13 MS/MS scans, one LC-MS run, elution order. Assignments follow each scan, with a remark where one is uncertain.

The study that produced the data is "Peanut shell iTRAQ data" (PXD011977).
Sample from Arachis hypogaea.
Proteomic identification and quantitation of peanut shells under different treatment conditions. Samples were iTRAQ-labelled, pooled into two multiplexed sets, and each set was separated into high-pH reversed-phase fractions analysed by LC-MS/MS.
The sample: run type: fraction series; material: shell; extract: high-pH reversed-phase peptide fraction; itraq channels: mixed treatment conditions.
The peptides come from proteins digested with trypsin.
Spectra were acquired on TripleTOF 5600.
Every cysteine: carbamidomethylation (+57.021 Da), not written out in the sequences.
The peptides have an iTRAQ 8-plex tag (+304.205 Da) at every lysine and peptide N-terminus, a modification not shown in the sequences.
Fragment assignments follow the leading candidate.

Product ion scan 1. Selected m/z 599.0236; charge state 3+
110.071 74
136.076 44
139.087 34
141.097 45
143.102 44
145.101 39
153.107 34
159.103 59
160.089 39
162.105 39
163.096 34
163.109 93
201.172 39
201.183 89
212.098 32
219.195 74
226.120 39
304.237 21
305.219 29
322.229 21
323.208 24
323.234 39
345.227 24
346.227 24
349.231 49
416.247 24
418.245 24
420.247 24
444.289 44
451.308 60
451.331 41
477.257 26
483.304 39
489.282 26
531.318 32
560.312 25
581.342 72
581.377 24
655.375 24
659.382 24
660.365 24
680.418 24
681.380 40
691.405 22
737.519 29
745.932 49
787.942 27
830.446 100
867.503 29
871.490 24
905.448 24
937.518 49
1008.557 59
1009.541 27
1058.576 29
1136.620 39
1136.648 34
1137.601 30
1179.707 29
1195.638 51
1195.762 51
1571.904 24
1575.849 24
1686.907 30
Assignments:
y3	345.227
y5	489.282
y6	560.312
y7	659.382
b1	737.519
b11-17^2	745.932
y10	830.446
y12	1058.576
Possible peptides:
1. KLDGGGVASGGLR | 90%
Precursor error: -4.6 ppm

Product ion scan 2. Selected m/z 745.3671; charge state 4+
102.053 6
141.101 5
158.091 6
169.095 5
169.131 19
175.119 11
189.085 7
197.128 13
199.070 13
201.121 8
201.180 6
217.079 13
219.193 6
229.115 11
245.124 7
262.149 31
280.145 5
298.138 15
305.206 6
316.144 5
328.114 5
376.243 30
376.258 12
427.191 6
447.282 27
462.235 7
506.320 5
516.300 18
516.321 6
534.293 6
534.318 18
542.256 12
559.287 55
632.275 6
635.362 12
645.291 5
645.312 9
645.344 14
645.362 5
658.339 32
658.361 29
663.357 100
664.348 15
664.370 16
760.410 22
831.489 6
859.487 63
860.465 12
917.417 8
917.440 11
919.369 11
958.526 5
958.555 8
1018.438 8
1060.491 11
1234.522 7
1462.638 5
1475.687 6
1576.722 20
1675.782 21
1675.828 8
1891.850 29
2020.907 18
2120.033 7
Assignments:
y1-17	158.091
y1	175.119
internal PV	197.128
y2-17	245.124
y2	262.149
y5^2	280.145
internal PAE	298.138
b1	376.243
b2	447.282
y4	462.235
a3	506.320
b3-18	516.300
b3	534.318
y5-17	542.256
y5	559.287
a4	635.362
y12^2	645.312
b4-18	645.344
y6	658.361
b4	663.357
b5	760.410
a6	831.489
b6	859.487
y9	917.440
b7	958.555
y20^2	1060.491
y14	1475.687
y15	1576.722
y16	1675.782
y18	1891.850
y19	2020.907
Possible peptides:
1. AASEPVVESEVTADRTDSGDVPAESR | 99%
Precursor error: -0.9 ppm

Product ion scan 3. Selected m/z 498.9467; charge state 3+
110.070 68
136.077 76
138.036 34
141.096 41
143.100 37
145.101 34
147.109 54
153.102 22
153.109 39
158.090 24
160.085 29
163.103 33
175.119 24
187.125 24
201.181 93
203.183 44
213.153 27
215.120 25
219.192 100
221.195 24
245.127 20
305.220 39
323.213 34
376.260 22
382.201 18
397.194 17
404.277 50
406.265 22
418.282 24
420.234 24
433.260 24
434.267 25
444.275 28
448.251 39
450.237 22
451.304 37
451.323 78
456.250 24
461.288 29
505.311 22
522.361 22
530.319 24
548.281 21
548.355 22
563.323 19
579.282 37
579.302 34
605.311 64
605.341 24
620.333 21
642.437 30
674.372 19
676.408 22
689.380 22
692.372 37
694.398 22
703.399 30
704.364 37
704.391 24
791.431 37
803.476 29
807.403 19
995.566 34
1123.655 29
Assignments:
y1-17	158.090
y1	175.119
y4	448.251
y5	579.302
b3	605.311
y6-18	674.372
y6	692.372
b4	704.391
y7	791.431
Possible peptides:
1. QDGVVLMATTR | 90%
Precursor error: +0.3 ppm

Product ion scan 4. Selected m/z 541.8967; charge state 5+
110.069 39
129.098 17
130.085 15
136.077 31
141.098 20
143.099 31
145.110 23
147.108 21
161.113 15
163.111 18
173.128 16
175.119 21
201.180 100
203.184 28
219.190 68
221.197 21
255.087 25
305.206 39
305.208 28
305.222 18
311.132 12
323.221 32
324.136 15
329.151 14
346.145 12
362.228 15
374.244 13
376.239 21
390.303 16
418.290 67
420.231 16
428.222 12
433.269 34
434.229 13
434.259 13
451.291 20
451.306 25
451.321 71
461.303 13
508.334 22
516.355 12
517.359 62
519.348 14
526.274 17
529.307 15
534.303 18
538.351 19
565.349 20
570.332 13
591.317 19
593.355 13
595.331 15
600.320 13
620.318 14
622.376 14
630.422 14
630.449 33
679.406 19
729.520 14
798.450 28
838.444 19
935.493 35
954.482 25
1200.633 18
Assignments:
imm. H	110.069
b1	433.269
b5-18^2	434.229
y1	451.321
b7-18^2	534.303
b2	570.332
b9-18^2	591.317
y8-18^2	595.331
b9^2	600.320
y3	679.406
b4	798.450
b6-18	954.482
Possible peptides:
1. QHVESSLGGVTVEQAISNNK | 90%
Precursor error: -5.0 ppm

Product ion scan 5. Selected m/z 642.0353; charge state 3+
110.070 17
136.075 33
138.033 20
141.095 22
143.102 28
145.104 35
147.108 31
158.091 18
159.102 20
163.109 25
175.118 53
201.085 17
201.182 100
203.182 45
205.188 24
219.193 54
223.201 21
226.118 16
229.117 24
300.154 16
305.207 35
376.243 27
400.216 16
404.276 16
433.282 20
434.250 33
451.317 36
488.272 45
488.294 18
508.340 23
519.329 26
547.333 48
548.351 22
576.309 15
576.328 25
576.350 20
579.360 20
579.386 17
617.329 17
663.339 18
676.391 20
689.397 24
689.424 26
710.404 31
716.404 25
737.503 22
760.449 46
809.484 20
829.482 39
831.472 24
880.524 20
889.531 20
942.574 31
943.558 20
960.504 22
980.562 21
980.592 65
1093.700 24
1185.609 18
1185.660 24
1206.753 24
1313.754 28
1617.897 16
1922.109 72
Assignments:
b1	376.243
y1	451.317
y2	508.340
b3	576.328
y3	579.386
b4	689.424
b5	760.449
b6	831.472
Possible peptides:
1. AAELAAEAVSQAGK | 90%
Precursor error: -2.4 ppm

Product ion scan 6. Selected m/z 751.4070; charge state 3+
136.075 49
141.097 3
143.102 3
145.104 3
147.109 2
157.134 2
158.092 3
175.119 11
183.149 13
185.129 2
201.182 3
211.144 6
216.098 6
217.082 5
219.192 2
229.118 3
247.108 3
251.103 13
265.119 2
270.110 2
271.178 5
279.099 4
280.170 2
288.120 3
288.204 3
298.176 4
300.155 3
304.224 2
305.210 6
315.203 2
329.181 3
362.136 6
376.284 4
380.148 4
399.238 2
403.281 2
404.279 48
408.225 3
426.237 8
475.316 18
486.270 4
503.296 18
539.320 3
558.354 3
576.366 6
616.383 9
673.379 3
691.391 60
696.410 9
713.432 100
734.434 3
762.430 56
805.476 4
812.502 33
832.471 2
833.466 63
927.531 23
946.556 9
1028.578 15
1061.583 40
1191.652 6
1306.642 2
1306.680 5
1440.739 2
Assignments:
imm. Y	136.075
internal AL-28	157.134
y1-17	158.092
y1	175.119
internal PI-28	183.149
internal AL	185.129
internal PI	211.144
internal SQ	216.098
internal TD	217.082
internal LD	229.118
internal YT-18	247.108
internal DY-28	251.103
internal YT	265.119
internal ATD-18	270.110
y2-17	271.178
internal DY	279.099
internal ATD	288.120
y2	288.204
internal PIS	298.176
internal ALD	300.155
internal ISQ	329.181
internal DYT-18	362.136
a1	376.284
internal DYT	380.148
y3-17	399.238
b1	404.279
internal PISQ	426.237
b2	475.316
y4-17	486.270
y4	503.296
internal PISQI	539.320
b3-18	558.354
b3	576.366
y5	616.383
b4-18	673.379
b4	691.391
y6-17	696.410
y6	713.432
a5	734.434
b5	762.430
a6	805.476
y7	812.502
b6	833.466
y8	927.531
b7	946.556
y9	1028.578
b8	1061.583
y10	1191.652
y11	1306.680
b11	1440.739
Possible peptides:
1. VATDAALDYTDVPISQIR | 99%
Precursor error: -0.5 ppm

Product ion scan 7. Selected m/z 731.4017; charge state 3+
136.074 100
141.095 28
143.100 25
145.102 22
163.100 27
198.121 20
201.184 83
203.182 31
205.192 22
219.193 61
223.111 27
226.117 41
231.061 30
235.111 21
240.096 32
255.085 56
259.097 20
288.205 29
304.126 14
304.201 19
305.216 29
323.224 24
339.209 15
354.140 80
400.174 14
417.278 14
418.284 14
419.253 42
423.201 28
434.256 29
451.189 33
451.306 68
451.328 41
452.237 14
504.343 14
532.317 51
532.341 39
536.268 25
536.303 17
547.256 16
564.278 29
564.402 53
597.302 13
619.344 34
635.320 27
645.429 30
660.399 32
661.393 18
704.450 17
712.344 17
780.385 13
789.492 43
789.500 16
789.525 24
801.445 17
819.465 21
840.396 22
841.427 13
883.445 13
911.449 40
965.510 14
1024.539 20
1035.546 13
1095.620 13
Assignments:
imm. Y	136.074
tag ion	305.216
b1	434.256
y2	564.402
b4	840.396
a5	883.445
b5	911.449
b6	1024.539
Possible peptides:
1. EYENAIAESGFLLK | 90%
Precursor error: -7.0 ppm

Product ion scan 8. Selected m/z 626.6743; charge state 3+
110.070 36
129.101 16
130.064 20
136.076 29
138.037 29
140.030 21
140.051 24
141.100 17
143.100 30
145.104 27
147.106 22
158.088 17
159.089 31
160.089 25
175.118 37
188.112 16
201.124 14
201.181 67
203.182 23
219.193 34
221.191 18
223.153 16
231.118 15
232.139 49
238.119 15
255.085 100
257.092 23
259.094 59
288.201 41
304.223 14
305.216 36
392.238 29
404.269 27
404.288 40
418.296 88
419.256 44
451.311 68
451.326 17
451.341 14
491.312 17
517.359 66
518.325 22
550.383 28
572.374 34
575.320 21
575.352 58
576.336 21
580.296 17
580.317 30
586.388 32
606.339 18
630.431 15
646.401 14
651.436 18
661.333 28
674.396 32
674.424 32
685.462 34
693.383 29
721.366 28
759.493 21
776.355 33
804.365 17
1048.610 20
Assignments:
y1	175.118
y2	232.139
b1	418.296
b2	517.359
b3-18	586.388
y7	661.333
Possible peptides:
1. LVSIASDINGSLGDGR | 90%
Precursor error: -8.0 ppm

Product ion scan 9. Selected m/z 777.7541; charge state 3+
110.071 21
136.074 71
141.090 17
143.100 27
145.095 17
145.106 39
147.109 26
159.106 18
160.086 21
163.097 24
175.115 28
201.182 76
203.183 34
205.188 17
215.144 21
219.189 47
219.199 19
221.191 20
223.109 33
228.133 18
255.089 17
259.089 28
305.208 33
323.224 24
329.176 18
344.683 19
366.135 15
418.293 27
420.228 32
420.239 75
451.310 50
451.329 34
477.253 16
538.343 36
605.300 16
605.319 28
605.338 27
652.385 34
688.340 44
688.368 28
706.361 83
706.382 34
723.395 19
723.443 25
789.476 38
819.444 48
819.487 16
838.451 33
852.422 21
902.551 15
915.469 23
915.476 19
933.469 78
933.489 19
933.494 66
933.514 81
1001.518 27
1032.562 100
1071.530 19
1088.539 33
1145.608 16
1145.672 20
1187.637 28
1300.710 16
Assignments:
imm. Y	136.074
tag ion	305.208
y1	451.310
y2	538.343
y3	652.385
b4-17	688.368
y4	723.443
y5	838.451
b6-17	915.476
y6	1001.518
y7-17	1071.530
y7	1088.539
y8	1187.637
y9	1300.710
Possible peptides:
1. NGQTLNVLVSYDANSK | 90%
Precursor error: -12.3 ppm

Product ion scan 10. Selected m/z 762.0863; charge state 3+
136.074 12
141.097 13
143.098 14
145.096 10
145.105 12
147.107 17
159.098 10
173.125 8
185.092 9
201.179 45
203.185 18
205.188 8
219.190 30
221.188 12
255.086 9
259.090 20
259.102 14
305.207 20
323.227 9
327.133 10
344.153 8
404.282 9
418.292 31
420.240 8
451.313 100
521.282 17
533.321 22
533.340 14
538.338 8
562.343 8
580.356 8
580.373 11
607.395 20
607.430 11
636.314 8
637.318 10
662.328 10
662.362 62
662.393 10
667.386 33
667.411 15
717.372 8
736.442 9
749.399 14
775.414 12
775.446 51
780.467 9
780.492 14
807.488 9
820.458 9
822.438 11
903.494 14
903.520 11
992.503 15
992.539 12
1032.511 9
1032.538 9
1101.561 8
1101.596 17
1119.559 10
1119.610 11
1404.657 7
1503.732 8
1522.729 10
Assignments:
b1	418.292
y1	451.313
b2	533.321
y2-18	562.343
y2	580.356
b3	662.362
y3	667.386
b4	775.446
y4	780.467
b5	903.494
b6	1032.538
b7-18	1101.561
b7	1119.559
Possible peptides:
1. IDELQESLNSAISEK | 99%
Precursor error: -2.1 ppm

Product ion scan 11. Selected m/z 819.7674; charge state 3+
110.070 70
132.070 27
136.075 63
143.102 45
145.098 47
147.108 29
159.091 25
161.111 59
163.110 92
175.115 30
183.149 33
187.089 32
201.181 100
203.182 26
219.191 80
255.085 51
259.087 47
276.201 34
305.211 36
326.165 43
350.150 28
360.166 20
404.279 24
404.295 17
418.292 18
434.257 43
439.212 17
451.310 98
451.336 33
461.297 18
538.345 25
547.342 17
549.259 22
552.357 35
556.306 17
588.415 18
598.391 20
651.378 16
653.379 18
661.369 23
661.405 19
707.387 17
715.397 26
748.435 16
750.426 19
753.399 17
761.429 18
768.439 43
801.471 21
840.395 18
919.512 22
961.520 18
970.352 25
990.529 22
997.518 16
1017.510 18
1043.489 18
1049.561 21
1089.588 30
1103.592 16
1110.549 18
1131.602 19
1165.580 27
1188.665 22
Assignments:
imm. H	110.070
tag ion	305.211
b1	434.257
y1	451.310
b2	547.342
y2	598.391
Possible peptides:
1. ELNLDEFITHEVDFK | 45%
2. other | 55%

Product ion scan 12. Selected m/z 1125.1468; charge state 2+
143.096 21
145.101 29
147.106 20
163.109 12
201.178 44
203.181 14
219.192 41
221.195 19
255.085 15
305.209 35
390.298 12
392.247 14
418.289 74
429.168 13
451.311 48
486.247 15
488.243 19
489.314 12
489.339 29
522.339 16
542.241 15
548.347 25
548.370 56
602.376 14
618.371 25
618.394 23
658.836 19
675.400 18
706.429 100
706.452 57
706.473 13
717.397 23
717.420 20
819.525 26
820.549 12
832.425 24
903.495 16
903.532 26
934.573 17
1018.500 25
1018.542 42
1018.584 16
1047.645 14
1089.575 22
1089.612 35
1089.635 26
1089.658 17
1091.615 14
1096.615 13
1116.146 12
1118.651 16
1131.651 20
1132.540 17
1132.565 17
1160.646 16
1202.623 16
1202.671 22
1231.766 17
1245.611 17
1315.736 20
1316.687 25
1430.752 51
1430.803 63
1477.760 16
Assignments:
tag ion	305.209
a1	390.298
b1	418.289
y1	451.311
b2	489.339
b3	618.371
b4	675.400
y4	706.429
y5	819.525
b6	903.495
b7	1018.542
y7	1047.645
parent-18^2	1116.146
y8	1118.651
b9	1202.671
y9	1231.766
b10	1315.736
b11	1430.752
Possible peptides:
1. LAEGLDDLALDIPSAK | 99%
Precursor error: +0.6 ppm

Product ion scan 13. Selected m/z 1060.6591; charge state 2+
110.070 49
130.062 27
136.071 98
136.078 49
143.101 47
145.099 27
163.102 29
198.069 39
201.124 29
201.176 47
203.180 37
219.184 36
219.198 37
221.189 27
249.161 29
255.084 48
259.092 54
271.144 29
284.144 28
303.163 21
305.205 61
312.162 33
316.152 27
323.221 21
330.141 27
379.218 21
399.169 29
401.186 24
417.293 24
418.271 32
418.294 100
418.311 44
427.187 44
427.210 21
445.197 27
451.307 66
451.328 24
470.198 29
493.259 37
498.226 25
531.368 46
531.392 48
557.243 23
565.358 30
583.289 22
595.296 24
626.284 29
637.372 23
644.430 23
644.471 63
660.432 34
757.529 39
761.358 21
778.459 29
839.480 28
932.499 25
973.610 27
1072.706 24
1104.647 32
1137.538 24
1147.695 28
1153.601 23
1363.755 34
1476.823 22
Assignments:
b1	418.294
y1	451.307
b2	531.368
y2	565.358
b3	644.471
b6	973.610
b7	1072.706
y8	1147.695
y10	1363.755
y11	1476.823
Possible peptides:
1. LILLTDVAGILENK | 90%
Precursor error: -1.9 ppm